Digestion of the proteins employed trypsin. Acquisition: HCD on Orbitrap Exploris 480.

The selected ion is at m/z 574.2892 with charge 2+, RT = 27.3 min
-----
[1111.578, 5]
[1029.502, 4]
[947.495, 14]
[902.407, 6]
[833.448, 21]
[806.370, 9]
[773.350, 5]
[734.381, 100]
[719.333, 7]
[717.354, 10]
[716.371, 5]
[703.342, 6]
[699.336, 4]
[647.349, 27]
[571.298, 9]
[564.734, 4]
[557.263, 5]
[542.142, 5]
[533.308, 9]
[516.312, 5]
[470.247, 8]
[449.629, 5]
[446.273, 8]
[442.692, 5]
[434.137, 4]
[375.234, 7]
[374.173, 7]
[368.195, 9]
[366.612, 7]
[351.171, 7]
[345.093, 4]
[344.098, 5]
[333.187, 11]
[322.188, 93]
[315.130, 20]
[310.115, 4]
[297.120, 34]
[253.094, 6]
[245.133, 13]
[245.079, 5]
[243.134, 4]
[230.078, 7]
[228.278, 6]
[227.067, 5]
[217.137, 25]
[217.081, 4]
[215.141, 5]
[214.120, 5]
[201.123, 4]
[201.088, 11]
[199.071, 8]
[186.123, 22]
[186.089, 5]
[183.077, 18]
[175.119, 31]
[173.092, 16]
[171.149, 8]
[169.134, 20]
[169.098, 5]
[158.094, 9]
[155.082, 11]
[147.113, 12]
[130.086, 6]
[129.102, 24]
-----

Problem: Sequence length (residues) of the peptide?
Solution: The peptide has 11 residues.

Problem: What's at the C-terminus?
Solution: Arginine, i.e. R.

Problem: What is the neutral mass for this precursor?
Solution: The neutral mass is 1146.564 Da, from (m/z − 1.00728) × 2.

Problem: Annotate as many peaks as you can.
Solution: 175.119 y1, 375.234 y3, 446.273 y4, 533.308 y5, 647.349 y6, 734.381 y7, 833.448 y8, 947.495 y9, 201.088 b2, 315.130 b3, 773.350 b8, 158.094 y1-NH3, 716.371 y7-H2O, 717.354 y7-NH3, 183.077 b2-H2O, 297.120 b3-H2O, 173.092 a2, 186.089 AN internal, 186.123 NV-CO internal, 201.123 TV internal, 214.120 NV internal

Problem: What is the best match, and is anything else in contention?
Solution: EANVSNSATVR (0.99)